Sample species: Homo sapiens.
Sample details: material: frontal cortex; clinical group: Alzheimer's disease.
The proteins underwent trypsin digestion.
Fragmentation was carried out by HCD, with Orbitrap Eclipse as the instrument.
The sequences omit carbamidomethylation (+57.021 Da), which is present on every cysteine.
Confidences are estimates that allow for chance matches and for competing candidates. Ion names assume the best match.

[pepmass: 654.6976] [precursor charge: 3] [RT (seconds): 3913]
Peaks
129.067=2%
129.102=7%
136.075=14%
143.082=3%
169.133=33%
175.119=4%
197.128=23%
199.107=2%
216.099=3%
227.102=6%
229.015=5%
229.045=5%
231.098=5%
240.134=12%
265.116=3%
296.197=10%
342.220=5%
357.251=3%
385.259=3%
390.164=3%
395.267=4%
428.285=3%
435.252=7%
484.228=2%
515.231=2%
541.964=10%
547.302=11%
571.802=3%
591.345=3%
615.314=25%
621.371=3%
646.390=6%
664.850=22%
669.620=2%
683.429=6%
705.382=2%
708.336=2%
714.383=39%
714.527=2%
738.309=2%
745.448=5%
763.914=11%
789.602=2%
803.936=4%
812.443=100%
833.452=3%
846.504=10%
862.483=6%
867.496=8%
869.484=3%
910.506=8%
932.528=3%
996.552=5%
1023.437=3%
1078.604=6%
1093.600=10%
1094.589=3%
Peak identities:
b(2) 143.082
int PV-CO 169.133
y(1) 175.119
int PV 197.128
b(3) 240.134
int VPV 296.197
y(6)++ 342.220
y(3) 385.259
int VPVV 395.267
y(8)++ 435.252
y(11)++ 571.802
y(12)++ 615.314
y(13)++ 664.850
y(6) 683.429
y(14)-H2O++ 705.382
y(14)++ 714.383
y(15)++ 763.914
y(16)-NH3++ 803.936
y(16)++ 812.443
y(8) 869.484
y(18)++ 910.506
b(12) 1093.600
Plausible peptides:
1. AAPVPVVVSSADADAARPLR 0.99
Modifications: none; Monoisotopic mass: 1961.0694 Da; Intensity explained: 68%; Protein match: Serine/threonine-protein kinase LMTK3 (LMTK3, Q96Q04); Location: 1308-1327; Residues whose order the peaks leave open: S10-D12, A13-D14, A15-R17, P18-L19